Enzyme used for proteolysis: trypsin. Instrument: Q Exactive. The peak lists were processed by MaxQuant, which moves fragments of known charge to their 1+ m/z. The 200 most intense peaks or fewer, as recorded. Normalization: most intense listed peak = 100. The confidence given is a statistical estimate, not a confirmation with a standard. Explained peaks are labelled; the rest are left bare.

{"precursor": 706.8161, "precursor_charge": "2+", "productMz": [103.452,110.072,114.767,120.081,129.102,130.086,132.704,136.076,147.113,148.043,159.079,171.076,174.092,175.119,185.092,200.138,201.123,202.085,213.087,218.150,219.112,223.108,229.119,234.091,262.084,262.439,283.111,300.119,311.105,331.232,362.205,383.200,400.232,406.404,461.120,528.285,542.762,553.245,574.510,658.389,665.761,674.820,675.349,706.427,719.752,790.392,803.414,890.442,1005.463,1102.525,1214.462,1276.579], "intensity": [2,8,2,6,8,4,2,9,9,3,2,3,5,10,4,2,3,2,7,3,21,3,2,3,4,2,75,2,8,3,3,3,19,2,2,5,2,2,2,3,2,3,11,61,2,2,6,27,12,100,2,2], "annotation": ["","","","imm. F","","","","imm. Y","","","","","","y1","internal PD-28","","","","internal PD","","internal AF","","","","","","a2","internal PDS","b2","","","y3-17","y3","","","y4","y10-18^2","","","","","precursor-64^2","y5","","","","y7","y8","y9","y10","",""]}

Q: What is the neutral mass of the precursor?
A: 1411.618 Da, calculated as (m/z − 1.00728) × 2.

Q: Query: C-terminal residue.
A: R, that is, arginine.

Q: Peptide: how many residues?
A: 12 residues in total.

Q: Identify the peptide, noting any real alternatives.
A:
- M[Oxidation]YPDSGAFQPQR (almost certain, 99%)

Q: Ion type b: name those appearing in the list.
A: b2.

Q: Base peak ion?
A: Identity of m/z 1102.525: y10 - the last 10 residues (PDSGAFQPQR), charge 1+.

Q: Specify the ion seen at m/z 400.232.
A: Ion y3 is the peak at m/z 400.232: the last 3 residues (PQR), charge 1+.